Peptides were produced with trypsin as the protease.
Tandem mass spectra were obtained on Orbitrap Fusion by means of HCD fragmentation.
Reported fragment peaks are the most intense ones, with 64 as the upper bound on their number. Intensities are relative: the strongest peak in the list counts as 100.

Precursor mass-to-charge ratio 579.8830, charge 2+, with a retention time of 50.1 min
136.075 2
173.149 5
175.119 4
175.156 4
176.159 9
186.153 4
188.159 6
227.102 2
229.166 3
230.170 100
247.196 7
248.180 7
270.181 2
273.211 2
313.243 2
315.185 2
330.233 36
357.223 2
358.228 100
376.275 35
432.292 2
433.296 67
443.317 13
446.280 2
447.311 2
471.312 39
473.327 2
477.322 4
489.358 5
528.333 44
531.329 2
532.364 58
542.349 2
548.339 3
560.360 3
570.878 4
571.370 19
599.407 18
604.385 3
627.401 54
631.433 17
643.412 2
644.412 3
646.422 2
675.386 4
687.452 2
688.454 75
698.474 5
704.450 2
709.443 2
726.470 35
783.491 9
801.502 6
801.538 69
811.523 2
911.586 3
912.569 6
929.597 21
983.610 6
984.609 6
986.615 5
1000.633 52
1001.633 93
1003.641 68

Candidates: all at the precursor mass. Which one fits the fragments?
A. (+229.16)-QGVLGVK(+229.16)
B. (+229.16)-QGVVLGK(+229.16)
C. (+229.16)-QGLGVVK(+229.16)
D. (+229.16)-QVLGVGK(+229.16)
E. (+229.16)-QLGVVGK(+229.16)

Answer: E
Ion types: b and y; matched: 6 for A, 6 for B, 6 for C, 8 for D and 12 for E.

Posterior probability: 0.99
What each peak is: 376.275 (y1); 433.296 (y2); 532.364 (y3); 631.433 (y4); 688.454 (y5); 801.538 (y6); 358.228 (b1); 471.312 (b2); 528.333 (b3); 627.401 (b4); 726.470 (b5); 783.491 (b6); 709.443 (b5-NH3); 330.233 (a1); 443.317 (a2); 599.407 (a4); 698.474 (a5); 570.878 (precursor-H2O²⁺); 571.370 (precursor-NH3²⁺); 270.181 (int LGV); 230.170 (intact tag)